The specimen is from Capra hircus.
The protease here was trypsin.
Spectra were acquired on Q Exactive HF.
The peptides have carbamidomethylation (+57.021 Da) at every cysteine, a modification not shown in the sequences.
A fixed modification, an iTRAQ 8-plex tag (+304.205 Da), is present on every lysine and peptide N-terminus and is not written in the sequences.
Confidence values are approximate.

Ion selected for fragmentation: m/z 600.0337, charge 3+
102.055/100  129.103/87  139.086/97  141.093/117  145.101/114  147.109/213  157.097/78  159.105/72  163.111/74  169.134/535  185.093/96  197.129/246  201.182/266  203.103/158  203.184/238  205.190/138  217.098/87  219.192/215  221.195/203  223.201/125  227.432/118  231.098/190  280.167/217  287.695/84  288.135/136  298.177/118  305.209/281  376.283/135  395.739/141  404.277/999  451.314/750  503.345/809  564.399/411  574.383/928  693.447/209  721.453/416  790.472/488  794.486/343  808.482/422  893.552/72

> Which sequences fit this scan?
VVAFSPVTELK
Probability: 0.99
Also possible: none close

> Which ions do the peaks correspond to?
102.055: immonium E
169.134: internal PV-CO
197.129: internal PV
203.103: internal TE-CO
231.098: internal TE
305.209: cleaved tag
376.283: a1
404.277: b1
451.314: y1
503.345: b2
564.399: y2
574.383: b3
693.447: y3
721.453: b4
790.472: b5-H2O
794.486: y4
808.482: b5
893.552: y5

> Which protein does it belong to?
6-phosphofructokinase type B (PFKL, A0A452DL47), residues 739 to 749 (not unique: other genes encoding it, 5).

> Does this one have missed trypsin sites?
None.